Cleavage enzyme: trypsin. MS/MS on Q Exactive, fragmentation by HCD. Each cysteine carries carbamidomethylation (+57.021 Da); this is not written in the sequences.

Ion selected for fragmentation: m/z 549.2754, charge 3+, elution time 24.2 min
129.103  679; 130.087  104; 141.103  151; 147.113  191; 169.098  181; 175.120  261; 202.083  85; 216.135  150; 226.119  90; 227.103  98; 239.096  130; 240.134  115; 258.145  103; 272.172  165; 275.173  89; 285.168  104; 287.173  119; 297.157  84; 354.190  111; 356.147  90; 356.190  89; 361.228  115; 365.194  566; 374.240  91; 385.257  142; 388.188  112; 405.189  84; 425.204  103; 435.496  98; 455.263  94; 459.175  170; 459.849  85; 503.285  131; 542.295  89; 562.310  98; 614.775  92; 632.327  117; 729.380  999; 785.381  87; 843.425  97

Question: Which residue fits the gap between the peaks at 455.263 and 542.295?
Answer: The peaks are 87.032 apart, matching serine (S) with residue mass 87.032.

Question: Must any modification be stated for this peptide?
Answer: The answer is no.

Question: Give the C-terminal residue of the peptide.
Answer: It is lysine (K).

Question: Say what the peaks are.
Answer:
mz,ion
129.103,y1-H2O
130.087,y1-NH3
141.103,int AP-CO
147.113,y1
169.098,int AP
202.083,int SN
216.135,b2
227.103,int PE
240.134,int APA
258.145,y2-NH3
275.173,y2
287.173,b3
356.147,int PEE
356.190,y6-H2O++
365.194,y6++
374.240,y3
455.263,b5
503.285,y4
542.295,b6
632.327,y5
729.380,y6
785.381,b9-H2O
843.425,y7

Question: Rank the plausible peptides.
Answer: SKAPASSSSNPEEVQK 0.99

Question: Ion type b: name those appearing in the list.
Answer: b2, b3, b5 and b6.